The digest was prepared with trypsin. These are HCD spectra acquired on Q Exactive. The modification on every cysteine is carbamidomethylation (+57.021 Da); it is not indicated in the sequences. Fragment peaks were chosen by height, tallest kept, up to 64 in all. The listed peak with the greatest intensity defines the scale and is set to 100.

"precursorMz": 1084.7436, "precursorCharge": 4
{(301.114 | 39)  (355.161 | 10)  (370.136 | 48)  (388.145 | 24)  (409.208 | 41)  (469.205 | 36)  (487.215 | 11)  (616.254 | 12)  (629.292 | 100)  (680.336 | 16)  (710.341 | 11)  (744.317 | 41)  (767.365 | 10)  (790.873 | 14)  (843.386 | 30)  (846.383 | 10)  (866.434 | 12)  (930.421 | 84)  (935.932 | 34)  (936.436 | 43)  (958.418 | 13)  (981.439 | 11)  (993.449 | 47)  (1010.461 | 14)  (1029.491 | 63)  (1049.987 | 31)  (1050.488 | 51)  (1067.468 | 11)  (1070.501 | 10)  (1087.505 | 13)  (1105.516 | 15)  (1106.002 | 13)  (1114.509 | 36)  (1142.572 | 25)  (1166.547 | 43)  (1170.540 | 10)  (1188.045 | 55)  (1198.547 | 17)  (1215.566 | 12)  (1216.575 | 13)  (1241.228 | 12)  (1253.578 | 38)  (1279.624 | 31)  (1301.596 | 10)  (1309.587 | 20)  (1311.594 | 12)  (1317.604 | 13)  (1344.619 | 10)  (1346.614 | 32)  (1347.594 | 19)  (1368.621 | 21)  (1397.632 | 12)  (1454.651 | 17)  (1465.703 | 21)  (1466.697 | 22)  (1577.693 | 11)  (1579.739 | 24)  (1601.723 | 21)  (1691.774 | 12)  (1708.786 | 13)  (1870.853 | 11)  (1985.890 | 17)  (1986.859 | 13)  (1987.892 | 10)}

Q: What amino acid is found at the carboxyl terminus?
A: Lysine, K.

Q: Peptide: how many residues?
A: Residue count: 40.

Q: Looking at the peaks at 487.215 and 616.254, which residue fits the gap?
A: The distance between the peaks is 129.039, which fits the residue mass of glutamate (E), 129.043.

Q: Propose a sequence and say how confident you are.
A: {"DGQSVEGSIHGVSGSGFTQMFEIDYQNGEHIVSVDGYFDK": "secure, 99%"}

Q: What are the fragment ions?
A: 409.208 is y3, 629.292 is y5, 744.317 is y6, 843.386 is y7, 930.421 is y8, 1029.491 is y9, 1142.572 is y10, 1279.624 is y11, 1465.703 is y13, 1579.739 is y14, 1870.853 is y16, 935.932 is y16++, 1985.890 is y17, 993.449 is y17++, 1049.987 is y18++, 1114.509 is y19++, 1188.045 is y20++, 1317.604 is y22++, 301.114 is b3, 388.145 is b4, 487.215 is b5, 616.254 is b6, 1010.461 is b10, 1067.468 is b11, 1166.547 is b12, 1253.578 is b13, 1397.632 is b15, 1454.651 is b16, 1601.723 is b17, 981.439 is b20++, 1105.516 is y19-H2O++, 1106.002 is y19-NH3++, 370.136 is b4-H2O, 469.205 is b5-H2O, 936.436 is y16++ isotope, 1050.488 is y18++ isotope, 1466.697 is y13 isotope

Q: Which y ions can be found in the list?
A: y3, y5, y6, y7, y8, y9, y10, y11, y13, y14, y16, y17, y18, y19, y20 and y22.

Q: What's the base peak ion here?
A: For m/z 629.292, the assignment is y5: the last 5 residues (GYFDK), charge 1+.